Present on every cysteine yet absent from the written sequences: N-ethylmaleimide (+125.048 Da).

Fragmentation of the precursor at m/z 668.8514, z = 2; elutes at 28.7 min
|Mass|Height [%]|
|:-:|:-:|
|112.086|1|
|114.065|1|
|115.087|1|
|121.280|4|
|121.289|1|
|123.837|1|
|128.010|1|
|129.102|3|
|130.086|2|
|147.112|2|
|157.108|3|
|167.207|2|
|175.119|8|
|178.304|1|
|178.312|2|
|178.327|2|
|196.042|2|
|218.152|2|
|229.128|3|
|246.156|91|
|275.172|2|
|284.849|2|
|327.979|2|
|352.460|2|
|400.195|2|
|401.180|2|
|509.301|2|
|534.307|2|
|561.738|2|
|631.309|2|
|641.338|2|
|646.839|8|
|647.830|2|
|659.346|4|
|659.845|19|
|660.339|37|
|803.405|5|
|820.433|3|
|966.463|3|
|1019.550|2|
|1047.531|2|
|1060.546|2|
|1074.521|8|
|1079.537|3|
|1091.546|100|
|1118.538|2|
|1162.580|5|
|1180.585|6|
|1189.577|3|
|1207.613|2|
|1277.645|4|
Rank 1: RTLYTANVGDAR (prob. 0.99)
Error: -0.9 ppm
Bond coverage: 8 of 11
Interpreted peaks:
y1: 175.119
y2: 246.156
y6: 631.309
y8: 803.405
y9: 966.463
y10: 1079.537
y11: 1180.585
b4: 534.307
b7: 820.433
b10: 1091.546
b11: 1162.580
y1-H2O: 157.108
y2-NH3: 229.128
y4-H2O: 400.195
y4-NH3: 401.180
b10-NH3: 1074.521
precursor-H2O(2+): 659.845
precursor-NH3(2+): 660.339
Imm-R-NH3: 112.086

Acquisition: Species in the dataset: Yarrowia lipolytica and Rhodotorula toruloides. The sample was digested using trypsin. Fragmentation by HCD.